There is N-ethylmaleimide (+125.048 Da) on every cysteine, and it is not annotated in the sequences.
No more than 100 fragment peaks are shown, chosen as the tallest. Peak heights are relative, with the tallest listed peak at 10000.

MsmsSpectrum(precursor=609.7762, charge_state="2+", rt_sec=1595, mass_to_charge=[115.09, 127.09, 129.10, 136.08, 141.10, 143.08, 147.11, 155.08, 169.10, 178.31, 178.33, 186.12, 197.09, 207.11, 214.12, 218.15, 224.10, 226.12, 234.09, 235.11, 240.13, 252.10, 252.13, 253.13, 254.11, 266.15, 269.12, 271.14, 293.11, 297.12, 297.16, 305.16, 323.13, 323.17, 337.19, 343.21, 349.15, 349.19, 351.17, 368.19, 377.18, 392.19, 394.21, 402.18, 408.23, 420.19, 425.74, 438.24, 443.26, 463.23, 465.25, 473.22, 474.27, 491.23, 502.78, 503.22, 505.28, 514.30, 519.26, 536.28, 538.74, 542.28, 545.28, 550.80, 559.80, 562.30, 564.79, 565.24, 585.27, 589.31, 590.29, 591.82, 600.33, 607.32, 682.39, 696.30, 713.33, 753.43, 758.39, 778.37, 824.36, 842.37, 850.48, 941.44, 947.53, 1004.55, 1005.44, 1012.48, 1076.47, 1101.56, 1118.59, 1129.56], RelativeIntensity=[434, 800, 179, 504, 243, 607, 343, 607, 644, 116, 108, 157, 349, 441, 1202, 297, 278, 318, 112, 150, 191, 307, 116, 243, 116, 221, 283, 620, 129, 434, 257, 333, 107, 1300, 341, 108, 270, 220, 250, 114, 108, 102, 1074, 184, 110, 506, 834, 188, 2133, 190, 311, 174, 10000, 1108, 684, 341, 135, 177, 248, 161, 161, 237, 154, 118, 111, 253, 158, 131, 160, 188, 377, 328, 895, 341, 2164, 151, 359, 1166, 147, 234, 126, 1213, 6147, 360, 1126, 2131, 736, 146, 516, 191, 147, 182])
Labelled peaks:
115.09 a2
129.10 y1-H2O
136.08 immonium Y
143.08 b2
147.11 y1
186.12 a3
214.12 b3
349.19 a4
377.18 b4
438.24 y4
503.22 y8^2+
538.74 y9^2+
565.24 y10-H2O^2+
585.27 y5
696.30 y6-NH3
713.33 y6
778.37 y7-CH4SO
824.36 y7-H2O
842.37 y7
941.44 y8-CH4SO
1005.44 y8
1012.48 y9-CH4SO
1076.47 y9
Candidates, best first:
#1 AAAYEQM[+15.9949]SGFK, probability 90%
Molecular formula: C53H79N13O18S
Theoretical neutral mass: 1217.5387 Da
Error: -0.7 ppm
Measured neutral mass: 1217.538 Da
Residues the ladder does not order: S8-F10

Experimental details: Organisms in this study: Yarrowia lipolytica and Rhodotorula toruloides. Conditions of this sample: strain: IFO0880; material: cells; method: label-free data-dependent acquisition, Orbitrap Fusion Lumos. The peptides result from digestion with trypsin. Dissociation method: HCD.